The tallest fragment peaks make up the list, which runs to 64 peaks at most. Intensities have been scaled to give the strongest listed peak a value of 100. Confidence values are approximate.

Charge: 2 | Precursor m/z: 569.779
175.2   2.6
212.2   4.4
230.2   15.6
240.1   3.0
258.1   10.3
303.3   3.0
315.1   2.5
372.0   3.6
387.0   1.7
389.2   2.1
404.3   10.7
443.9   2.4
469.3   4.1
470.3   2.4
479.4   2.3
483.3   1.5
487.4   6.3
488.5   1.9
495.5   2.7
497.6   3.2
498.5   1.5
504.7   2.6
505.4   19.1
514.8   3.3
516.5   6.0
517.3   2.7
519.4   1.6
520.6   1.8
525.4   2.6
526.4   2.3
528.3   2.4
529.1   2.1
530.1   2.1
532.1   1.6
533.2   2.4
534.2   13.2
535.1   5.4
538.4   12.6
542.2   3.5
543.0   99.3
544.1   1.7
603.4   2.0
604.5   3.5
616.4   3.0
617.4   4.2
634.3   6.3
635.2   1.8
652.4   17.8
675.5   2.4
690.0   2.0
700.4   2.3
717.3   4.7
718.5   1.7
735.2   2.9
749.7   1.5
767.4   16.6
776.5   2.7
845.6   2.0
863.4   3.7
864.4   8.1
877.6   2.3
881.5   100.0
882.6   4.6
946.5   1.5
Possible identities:
  [Carbamidomethyl]-SLNDFTTQR	toss-up, 50%
  anything else	toss-up, 50%
Explained peaks: 881.5 (y7) | 505.4 (y4) | 652.4 (y5) | 767.4 (y6) | 230.2 (a2) | 404.3 (y3) | 258.1 (b2) | 864.4 (y7-NH3) | 634.3 (b5) | 717.3 (b6-H2O) | 882.6 (y7 isotope) | 617.4 (b5-NH3) | 469.3 (b4-H2O) | 863.4 (y7-H2O) | 303.3 (y2) | 616.4 (b5-H2O) | 240.1 (b2-H2O) | 175.2 (y1) | 635.2 (b5 isotope) | 718.5 (b6-H2O isotope) | 946.5 (b8-H2O)

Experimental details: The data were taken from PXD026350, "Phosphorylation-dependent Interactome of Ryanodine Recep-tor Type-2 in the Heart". The material is from Mus musculus. Conditions of this sample: material: heart ventricle lysate; treatment: anti-RyR2 antibody. Proteolytic enzyme: trypsin. Spectra were acquired by CID fragmentation; the instrument was LTQ Orbitrap Discovery. MS2 resolution: low (0.5 m/z tolerance).